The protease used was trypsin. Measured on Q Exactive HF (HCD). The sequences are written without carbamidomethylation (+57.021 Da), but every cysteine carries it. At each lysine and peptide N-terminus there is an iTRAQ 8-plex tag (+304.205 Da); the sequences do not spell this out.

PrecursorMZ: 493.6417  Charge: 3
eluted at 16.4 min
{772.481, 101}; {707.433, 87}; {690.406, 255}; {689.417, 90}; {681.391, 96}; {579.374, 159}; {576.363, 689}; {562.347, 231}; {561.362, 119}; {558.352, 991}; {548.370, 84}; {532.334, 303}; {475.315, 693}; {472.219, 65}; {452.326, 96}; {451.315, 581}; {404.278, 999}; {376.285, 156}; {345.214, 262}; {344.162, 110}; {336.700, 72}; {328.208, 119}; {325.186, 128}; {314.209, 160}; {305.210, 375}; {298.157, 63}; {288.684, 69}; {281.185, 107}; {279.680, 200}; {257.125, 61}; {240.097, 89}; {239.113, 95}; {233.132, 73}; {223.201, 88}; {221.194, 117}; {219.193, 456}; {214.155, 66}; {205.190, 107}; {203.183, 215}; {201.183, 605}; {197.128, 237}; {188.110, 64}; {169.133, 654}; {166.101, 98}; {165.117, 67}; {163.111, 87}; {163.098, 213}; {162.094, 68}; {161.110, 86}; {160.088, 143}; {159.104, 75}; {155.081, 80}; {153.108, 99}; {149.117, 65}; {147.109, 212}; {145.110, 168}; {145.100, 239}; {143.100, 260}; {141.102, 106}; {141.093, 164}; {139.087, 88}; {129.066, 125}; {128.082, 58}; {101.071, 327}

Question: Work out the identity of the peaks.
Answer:
mz,ion
101.071,immonium Q
305.210,whole tag
325.186,int PVQ
376.285,a1
404.278,b1
451.315,y1
475.315,b2
548.370,a3
558.352,b3-H2O
561.362,y2-H2O
562.347,y2-NH3
576.363,b3
579.374,y2
689.417,y3-H2O
690.406,y3-NH3
707.433,y3
772.481,b5

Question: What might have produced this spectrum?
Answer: VATPVQQK - 99%